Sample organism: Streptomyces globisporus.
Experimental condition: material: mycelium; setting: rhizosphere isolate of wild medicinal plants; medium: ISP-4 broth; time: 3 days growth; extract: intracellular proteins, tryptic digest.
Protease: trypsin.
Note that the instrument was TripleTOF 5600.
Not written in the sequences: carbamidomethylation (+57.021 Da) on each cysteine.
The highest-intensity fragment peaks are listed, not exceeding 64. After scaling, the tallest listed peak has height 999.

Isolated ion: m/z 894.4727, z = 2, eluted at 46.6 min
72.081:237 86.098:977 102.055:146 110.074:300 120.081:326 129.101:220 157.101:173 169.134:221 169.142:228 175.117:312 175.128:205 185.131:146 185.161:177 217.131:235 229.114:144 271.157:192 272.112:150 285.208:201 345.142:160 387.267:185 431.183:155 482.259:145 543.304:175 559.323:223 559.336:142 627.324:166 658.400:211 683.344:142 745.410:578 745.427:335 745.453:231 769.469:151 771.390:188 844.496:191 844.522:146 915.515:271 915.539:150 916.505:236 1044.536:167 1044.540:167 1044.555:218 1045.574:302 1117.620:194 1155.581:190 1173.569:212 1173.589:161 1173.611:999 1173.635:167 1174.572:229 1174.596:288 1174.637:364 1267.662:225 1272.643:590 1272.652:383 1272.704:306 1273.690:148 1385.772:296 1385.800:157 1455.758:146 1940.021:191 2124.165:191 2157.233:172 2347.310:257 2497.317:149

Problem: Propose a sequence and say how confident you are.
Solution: LMSALVEEAVSVGDLVR (very strong)

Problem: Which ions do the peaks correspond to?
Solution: 72.081 [V immonium]; 86.098 [L/I immonium]; 102.055 [E immonium]; 175.117 [y(1)]; 387.267 [y(3)]; 559.323 [y(5)]; 658.400 [y(6)]; 745.427 [y(7)]; 844.496 [y(8)]; 915.515 [y(9)]; 1044.555 [y(10)]; 1155.581 [y(11)-H2O]; 1173.611 [y(11)]; 1272.704 [y(12)]; 1385.772 [y(13)]

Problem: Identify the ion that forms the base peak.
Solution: The signal at m/z 1173.611 is annotated y(11): the last 11 residues (EEAVSVGDLVR), charge 1+.